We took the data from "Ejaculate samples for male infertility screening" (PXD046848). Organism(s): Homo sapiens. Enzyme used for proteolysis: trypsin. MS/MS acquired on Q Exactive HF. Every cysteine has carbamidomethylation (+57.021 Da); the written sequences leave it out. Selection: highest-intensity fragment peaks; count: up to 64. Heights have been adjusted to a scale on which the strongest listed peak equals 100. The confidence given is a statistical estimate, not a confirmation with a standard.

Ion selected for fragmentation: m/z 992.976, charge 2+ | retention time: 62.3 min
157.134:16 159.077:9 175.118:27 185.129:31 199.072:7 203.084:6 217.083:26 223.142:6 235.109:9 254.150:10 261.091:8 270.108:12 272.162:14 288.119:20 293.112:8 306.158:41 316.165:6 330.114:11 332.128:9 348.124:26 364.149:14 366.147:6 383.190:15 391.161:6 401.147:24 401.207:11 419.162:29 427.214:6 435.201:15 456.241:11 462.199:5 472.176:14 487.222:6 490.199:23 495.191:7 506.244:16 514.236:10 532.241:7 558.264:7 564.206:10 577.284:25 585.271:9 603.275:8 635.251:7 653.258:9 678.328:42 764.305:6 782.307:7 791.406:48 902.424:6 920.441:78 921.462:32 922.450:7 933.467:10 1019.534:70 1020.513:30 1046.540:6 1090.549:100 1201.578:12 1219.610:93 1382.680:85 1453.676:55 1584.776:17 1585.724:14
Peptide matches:
1. IASEMAYEAVELTAAEMR, probability 99%
Intensity explained: 80% | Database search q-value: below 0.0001 | Protein: A-kinase anchor protein 4 (AKAP4, Q5JQC9) | Protein positions: 270-287 | Taxon: Homo sapiens | Observed mass: 1983.937 Da | Order not fixed by the main ion series: I1-A2
Fragment assignments: y1 +R at 175.118 | y2 +M at 306.158 | y3 +E at 435.201 | y4 +A at 506.244 | y5 +A at 577.284 | y6 +T at 678.328 | y7 +L at 791.406 | y8 +E at 920.441 | y9 +V at 1019.534 | y10 +A at 1090.549 | y11 +E at 1219.610 | y12 +Y at 1382.680 | y13 +A at 1453.676 | b2 +IA at 185.129 | b3 +S at 272.162 | b4 +E at 401.207 | b5 +M at 532.241 | b6 +A at 603.275 | y8-H2O at 902.424 | y11-H2O at 1201.578 | b3-H2O at 254.150 | b4-H2O at 383.190 | b5-H2O at 514.236 | b6-H2O at 585.271 | a2 at 157.134 | internal AS at 159.077 | internal SE-H2O at 199.072 | internal MA at 203.084 | internal SE at 217.083 | internal AY at 235.109 | internal EM at 261.091 | internal ASE-H2O at 270.108 | internal ASE at 288.119 | internal YE at 293.112 | internal SEM-H2O at 330.114 | internal EMA at 332.128 | internal SEM at 348.124 | internal AYE at 364.149 | internal MAY at 366.147 | internal ASEM at 419.162 | internal EMAY at 495.191